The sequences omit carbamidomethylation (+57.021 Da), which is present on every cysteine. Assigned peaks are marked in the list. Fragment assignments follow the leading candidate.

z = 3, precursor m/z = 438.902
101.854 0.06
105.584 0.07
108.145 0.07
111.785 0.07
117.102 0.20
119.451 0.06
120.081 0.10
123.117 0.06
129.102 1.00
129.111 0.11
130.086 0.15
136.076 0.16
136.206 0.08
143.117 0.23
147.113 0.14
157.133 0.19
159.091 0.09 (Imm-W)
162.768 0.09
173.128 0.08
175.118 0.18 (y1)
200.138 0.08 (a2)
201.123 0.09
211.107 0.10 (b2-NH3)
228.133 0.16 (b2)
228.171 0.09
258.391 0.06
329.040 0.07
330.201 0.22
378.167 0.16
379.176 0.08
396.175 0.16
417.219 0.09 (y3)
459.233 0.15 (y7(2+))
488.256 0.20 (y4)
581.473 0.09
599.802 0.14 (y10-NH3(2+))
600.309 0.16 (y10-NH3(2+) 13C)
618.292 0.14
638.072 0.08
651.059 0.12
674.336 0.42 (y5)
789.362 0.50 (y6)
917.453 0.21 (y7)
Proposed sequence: VQAVKDWANQR (confidence 99%)
PTMs: none | Molecular formula: C57H91N19O17 | Bonds covered: 7 of 10 | Species: Homo sapiens | Precursor neutral mass: 1313.684 Da | Residues whose order the peaks leave open: V1-Q2, A3-V4, N9-Q10

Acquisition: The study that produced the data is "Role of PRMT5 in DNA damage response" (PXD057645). The sample was prepared from Homo sapiens. Protein cleavage by trypsin. Recorded with HCD fragmentation (instrument: Orbitrap Exploris 240).